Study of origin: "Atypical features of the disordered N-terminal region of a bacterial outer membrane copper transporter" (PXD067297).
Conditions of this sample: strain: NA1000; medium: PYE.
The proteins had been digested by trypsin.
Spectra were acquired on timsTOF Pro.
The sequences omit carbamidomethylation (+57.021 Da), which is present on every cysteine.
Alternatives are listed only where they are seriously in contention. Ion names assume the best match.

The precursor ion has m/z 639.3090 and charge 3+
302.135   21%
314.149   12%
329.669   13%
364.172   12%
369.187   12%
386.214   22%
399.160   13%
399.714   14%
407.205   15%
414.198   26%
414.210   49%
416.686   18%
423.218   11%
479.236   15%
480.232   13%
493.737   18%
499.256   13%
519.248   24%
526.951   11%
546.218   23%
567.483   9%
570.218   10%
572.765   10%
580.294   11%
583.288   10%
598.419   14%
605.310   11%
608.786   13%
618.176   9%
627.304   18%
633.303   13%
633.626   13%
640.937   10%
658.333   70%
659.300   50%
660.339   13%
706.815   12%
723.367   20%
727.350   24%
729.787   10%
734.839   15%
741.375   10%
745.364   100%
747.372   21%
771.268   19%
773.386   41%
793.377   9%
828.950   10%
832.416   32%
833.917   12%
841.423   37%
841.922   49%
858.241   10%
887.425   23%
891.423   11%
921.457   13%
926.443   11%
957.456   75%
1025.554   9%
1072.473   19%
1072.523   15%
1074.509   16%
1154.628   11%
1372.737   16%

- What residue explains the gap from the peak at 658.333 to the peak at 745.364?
  The separation is 87.031, consistent with serine (S) at residue mass 87.032.

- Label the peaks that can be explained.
  546.218,y5
659.300,y6
957.456,y9
479.236,y9²⁺
414.210,b4
658.333,b6
329.669,b6²⁺
745.364,b7
480.232,b9²⁺
572.765,b11²⁺
841.423,b16²⁺
727.350,b7-H2O
832.416,b16-H2O²⁺
386.214,a4
633.303,precursor-H2O³⁺
633.626,precursor-NH3³⁺
302.135,internal SVD
399.160,internal HSSS
414.198,internal DANL
841.922,b16²⁺ M+1

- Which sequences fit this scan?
  RGEAPFSVDANLLHSSSE
ID confidence: 0.99